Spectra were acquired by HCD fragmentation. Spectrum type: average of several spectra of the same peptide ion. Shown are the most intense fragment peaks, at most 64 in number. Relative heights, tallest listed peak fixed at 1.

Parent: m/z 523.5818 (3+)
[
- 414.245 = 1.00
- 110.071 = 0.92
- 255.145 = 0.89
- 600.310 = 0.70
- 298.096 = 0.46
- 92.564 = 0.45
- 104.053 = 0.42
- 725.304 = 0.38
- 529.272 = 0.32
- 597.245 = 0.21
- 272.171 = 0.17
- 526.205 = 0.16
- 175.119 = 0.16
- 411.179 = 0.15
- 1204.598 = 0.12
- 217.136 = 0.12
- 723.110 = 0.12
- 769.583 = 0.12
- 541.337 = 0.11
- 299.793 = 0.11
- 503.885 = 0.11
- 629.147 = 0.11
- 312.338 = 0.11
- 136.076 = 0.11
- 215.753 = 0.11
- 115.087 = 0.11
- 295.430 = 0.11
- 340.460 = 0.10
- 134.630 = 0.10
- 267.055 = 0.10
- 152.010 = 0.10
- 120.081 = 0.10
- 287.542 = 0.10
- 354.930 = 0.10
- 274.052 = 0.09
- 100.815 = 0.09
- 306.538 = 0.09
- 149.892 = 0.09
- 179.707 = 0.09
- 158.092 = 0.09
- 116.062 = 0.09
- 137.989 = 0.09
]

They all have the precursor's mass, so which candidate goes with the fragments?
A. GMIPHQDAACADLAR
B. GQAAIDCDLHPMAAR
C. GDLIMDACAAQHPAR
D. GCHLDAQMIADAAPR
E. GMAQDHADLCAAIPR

D fits best. Ion matches (b and y): 1 for A, 1 for B, 1 for C, 10 for D and 2 for E.

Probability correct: 99%
Annotation:
m/z 175.119: y1
m/z 272.171: y2
m/z 414.245: y4
m/z 529.272: y5
m/z 600.310: y6
m/z 298.096: b3
m/z 411.179: b4
m/z 526.205: b5
m/z 597.245: b6
m/z 725.304: b7
m/z 158.092: y1-NH3
m/z 255.145: y2-NH3
m/z 104.053: imm. M
m/z 110.071: imm. H